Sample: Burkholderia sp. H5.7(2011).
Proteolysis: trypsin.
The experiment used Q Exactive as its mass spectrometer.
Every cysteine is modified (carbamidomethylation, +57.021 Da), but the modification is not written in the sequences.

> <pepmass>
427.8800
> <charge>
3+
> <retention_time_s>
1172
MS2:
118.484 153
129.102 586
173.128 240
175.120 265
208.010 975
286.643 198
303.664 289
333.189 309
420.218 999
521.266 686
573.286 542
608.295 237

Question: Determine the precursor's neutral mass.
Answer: Take the m/z, subtract 1.00728, multiply what remains by 3, and you get 1280.618 Da.

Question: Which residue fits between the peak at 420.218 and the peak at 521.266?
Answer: Gap 101.048: threonine (T), residue mass 101.048.

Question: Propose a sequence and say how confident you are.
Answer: KSLDETSTSASR (99%)

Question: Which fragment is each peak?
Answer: 175.120 (y1), 333.189 (y3), 420.218 (y4), 521.266 (y5), 573.286 (b5), 608.295 (y6)

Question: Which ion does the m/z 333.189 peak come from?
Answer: For m/z 333.189, the assignment is y3: the last 3 residues (ASR), charge 1+.

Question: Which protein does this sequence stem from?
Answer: Alpha-ketoglutarate permease (DM43_3559, A0AA89CJQ0, Burkholderia cepacia), residues 214 to 225; it is shared, with other genes numbering 2.